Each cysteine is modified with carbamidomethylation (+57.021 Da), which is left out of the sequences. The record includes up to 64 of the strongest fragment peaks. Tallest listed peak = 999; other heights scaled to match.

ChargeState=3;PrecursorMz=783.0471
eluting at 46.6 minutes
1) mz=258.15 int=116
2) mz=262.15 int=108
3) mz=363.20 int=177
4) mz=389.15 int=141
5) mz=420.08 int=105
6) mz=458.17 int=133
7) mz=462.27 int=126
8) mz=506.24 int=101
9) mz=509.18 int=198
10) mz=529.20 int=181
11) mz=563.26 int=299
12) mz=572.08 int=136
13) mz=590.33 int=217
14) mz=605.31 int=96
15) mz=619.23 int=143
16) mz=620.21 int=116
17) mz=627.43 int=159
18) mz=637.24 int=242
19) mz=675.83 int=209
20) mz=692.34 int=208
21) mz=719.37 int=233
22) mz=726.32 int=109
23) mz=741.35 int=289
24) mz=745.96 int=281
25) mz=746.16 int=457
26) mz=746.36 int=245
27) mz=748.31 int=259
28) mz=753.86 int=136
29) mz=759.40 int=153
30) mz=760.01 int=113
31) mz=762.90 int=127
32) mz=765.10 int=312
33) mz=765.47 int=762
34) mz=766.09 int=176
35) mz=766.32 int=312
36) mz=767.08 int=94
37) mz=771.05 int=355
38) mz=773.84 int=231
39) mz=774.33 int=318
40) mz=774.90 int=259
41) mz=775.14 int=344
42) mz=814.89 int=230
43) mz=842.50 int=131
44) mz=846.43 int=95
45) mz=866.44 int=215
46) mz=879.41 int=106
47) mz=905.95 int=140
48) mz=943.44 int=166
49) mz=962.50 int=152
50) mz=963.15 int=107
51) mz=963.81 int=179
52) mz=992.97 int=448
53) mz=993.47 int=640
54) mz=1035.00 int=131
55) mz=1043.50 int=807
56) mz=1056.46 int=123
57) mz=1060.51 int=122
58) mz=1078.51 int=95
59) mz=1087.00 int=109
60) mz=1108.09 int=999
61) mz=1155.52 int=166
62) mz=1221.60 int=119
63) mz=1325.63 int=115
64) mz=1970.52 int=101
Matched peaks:
y2 +SR: 262.15
y3 +T: 363.20
y4 +V: 462.27
y5 +Q: 590.33
y6 +E: 719.37
y7 +F: 866.44
b11: 1221.60
b12(2+) +E: 675.83
b13(2+) +M: 741.35
b14(2+) +F: 814.89
b15(2+) +E: 879.41
b16(2+) +Q: 943.44
b17(2+) +V: 992.97
b18(2+) +T: 1043.50
b19(2+) +S: 1087.00
b17(2+) iso1: 993.47
Plausible peptides:
1. DIEVIHVQSAEEMFEQVTSR - very likely, 90%
Matched intensity: 29%; Precursor neutral mass: 2346.119 Da

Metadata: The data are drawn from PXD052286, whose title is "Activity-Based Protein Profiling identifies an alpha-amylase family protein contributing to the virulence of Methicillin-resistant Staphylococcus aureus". Species: Staphylococcus aureus. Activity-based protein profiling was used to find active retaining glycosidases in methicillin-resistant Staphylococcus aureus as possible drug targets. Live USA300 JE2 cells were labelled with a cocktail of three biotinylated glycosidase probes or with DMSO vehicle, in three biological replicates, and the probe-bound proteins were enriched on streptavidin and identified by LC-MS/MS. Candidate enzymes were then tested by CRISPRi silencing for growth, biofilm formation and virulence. Recorded for this sample: strain: USA300 JE2; material: cells; medium: tryptic soy agar with 100 mM MgCl2; time: 24 h growth; extract: streptavidin enrichment of probe-labelled proteins. Digestion was done with trypsin. Acquired on LTQ Orbitrap with CID.